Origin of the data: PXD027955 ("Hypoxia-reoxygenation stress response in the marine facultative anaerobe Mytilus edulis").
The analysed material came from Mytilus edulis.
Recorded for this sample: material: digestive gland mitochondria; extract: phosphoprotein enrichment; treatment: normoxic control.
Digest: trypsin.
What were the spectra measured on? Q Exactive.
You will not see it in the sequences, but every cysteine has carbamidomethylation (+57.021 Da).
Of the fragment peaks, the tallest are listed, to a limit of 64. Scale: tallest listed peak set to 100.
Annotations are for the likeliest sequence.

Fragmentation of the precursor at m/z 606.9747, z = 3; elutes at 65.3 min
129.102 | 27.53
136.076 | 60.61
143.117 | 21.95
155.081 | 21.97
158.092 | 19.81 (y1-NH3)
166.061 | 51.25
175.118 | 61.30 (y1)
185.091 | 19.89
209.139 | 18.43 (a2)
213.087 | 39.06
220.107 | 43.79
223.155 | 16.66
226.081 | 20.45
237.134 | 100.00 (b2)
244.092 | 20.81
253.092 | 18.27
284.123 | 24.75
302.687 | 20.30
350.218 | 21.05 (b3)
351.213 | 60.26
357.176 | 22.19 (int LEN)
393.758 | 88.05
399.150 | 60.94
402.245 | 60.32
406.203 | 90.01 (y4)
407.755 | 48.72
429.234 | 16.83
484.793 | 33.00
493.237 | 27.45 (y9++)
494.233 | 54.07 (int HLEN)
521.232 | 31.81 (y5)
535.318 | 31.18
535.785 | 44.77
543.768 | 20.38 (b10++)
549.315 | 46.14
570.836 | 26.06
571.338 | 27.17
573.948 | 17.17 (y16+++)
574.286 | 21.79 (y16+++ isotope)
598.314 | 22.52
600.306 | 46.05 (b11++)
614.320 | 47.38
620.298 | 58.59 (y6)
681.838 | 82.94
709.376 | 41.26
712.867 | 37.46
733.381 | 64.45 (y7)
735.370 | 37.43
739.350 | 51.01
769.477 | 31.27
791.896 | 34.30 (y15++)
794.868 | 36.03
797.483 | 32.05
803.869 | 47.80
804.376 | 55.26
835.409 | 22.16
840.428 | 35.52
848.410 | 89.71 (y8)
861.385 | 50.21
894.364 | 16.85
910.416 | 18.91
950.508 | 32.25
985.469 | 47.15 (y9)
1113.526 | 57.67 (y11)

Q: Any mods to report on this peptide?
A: No, none.

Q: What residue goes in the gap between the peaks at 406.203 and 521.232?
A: Observed difference: 115.029. Matching residue: aspartate (D). Residue mass: 115.027.

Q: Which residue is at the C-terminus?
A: Arginine [R].

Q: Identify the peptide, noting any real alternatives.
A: VHLENLGAHDIVDGSSR, 99%